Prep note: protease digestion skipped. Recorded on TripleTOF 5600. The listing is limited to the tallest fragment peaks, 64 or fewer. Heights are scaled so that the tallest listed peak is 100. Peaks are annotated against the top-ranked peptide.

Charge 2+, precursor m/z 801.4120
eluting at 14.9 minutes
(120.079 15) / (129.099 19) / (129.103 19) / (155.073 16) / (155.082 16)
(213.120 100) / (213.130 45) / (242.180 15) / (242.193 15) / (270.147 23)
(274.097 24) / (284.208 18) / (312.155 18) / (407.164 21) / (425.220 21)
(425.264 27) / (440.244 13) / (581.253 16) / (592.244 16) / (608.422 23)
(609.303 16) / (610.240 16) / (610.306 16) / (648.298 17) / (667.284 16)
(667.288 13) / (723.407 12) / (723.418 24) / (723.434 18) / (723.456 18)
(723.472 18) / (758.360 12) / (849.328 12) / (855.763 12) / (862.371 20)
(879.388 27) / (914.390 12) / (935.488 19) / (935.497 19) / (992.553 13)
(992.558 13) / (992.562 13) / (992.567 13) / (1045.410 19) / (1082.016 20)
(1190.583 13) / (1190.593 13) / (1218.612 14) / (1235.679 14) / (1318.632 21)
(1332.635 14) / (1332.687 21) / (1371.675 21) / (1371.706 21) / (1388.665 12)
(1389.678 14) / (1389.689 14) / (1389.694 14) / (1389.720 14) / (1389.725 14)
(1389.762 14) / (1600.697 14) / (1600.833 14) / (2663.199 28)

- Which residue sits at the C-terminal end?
  P (proline).

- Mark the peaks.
  213.120	y(2)
270.147	y(3)
284.208	b(3)
312.155	PVD internal
581.253	PVDPDG internal
608.422	b(6)
610.240	PDGPEN internal
610.306	y(6)
667.288	y(7)
723.434	b(7)
862.371	y(9)-NH3
879.388	y(9)
935.497	b(9)
992.553	b(10)
1218.612	b(12)
1318.632	y(13)
1332.687	b(13)
1371.675	b(14)-H2O
1389.694	b(14)

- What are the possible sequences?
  {"AVLKPVDPDGPENGPP": "firm, 99%"}

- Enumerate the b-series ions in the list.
  b3, b6, b7, b9, b10, b12, b13 and b14.